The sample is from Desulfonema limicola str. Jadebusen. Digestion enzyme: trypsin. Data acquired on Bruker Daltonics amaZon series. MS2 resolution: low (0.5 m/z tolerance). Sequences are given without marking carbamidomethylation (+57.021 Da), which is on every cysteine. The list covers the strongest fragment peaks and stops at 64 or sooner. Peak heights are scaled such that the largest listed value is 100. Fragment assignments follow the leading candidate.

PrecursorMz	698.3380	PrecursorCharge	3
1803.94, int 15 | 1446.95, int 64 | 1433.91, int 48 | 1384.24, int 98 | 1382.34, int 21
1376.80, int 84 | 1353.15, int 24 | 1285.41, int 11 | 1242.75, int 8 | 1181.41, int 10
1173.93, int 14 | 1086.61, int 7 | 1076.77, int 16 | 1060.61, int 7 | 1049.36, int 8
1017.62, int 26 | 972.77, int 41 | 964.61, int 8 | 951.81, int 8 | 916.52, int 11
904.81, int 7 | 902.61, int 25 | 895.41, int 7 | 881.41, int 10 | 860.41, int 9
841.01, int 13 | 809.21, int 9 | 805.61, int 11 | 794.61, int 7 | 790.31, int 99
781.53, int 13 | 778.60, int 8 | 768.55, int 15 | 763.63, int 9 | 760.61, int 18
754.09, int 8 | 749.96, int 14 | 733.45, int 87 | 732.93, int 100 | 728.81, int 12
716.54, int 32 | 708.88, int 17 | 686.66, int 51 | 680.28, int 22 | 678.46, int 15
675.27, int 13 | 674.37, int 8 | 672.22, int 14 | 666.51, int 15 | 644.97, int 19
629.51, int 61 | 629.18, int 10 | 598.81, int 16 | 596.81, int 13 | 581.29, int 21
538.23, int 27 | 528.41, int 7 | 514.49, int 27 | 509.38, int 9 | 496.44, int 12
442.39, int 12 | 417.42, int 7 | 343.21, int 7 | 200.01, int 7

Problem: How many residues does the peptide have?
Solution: It has 20 residues.

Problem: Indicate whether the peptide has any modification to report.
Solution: None to report.

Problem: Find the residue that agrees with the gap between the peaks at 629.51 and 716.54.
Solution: The gap comes to 87.03. The residue that fits is serine (S), residue mass 87.03.

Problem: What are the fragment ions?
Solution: 732.93 -> b14++, 790.31 -> y15++, 629.51 -> y6, 716.54 -> y7, 514.49 -> b5, 1017.62 -> y9, 902.61 -> y8, 680.28 -> y13++ or b13-H2O++, 644.97 -> y12++, 708.88 -> y14++, 1076.77 -> b11, 781.53 -> b15++ or y15-H2O++, 496.44 -> b5-H2O, 805.61 -> b8, 881.41 -> b17++, 509.38 -> y9++, 904.81 -> y17++

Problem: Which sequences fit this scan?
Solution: IATEVYGADGVDWSPEANAK
How sure: 99%

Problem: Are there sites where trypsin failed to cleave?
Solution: No missed sites.

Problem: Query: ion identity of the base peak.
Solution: Peak m/z 732.93 -> b14++: the first 14 residues (IATEVYGADGVDWS), charge 2+.